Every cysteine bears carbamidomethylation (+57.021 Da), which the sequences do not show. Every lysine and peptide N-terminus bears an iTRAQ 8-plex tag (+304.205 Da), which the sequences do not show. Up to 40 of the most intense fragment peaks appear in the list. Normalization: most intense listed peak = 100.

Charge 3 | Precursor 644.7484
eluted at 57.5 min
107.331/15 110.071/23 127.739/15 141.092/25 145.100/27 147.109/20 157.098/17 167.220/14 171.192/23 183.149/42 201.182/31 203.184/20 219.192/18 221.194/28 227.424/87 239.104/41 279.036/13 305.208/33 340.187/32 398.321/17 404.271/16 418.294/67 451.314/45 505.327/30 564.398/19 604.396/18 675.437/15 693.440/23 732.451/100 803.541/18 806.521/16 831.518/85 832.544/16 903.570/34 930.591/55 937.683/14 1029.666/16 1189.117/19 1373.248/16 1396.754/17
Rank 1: ISIGGVVVPLELK (prob. 99%)
Formula: C76[13C]14H158N20[15N]2O23 | Calculated mass: 1931.2281 Da | Share of listed intensity explained: 50% | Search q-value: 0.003 | Termini: one end was not made by the enzyme | Order not fixed by the main ion series: I3-G4
Matched peaks:
107.331/15(?) 110.071/23(?) 127.739/15(?) 141.092/25(?) 145.100/27(?) 147.109/20(?) 157.098/17(int(GV)) 167.220/14(?) 171.192/23(?) 183.149/42(?) 201.182/31(?) 203.184/20(?) 219.192/18(?) 221.194/28(?) 227.424/87(?) 239.104/41(?) 279.036/13(?) 305.208/33(cleaved tag) 340.187/32(int(PLE)) 398.321/17(?) 404.271/16(?) 418.294/67(b1) 451.314/45(y1) 505.327/30(b2) 564.398/19(y2) 604.396/18(?) 675.437/15(b4) 693.440/23(y3) 732.451/100(b5) 803.541/18(?) 806.521/16(y4) 831.518/85(b6) 832.544/16(?) 903.570/34(y5) 930.591/55(b7) 937.683/14(?) 1029.666/16(b8) 1189.117/19(?) 1373.248/16(?) 1396.754/17(?)

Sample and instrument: organism=Capra hircus. Sample conditions: strain: Anhui white goat; material: ovary; itraq mix: prepubertal and pubertal ovaries. The proteins had been digested by trypsin. Instrument of acquisition: Q Exactive HF.